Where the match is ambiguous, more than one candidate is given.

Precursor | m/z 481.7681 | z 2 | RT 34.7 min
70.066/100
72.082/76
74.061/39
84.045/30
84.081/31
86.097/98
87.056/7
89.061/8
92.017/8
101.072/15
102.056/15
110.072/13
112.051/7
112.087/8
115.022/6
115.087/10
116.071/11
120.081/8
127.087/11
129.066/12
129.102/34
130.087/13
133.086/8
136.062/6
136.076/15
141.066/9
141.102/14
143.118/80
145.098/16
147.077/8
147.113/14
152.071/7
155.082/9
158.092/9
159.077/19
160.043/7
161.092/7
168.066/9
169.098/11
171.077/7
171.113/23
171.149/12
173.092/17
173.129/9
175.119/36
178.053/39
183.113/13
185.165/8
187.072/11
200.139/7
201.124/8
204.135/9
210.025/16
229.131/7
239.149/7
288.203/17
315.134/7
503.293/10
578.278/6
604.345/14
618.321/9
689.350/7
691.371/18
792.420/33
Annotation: y1 +R 175.12; y2 +L 288.20; y5 +STQ 604.35; y6 +S 691.37; y7 +T 792.42; b2 +AV 171.11; y1-NH3 158.09; a2 143.12; imm V 72.08; imm T 74.06; imm Q-NH3 84.05; imm L/I 86.10; imm Q 101.07; imm R-NH3 112.09
Best match: AVTSSTQLR - confident, 99%
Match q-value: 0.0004 | Neutral mass: 961.522 Da | Residues whose order the peaks leave open: A1-V2, S5-Q7

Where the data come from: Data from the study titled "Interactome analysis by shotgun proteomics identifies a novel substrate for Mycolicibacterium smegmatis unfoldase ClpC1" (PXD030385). The sample was obtained from Mycolicibacterium smegmatis MC2 155. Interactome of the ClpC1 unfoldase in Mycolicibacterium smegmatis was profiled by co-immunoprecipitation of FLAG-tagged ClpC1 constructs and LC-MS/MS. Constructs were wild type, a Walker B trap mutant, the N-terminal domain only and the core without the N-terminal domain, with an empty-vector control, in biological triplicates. Experimental condition: strain: MC2155; treatment: anti-FLAG co-immunoprecipitation. The peptides result from digestion with trypsin. For these measurements the instrument was Q Exactive.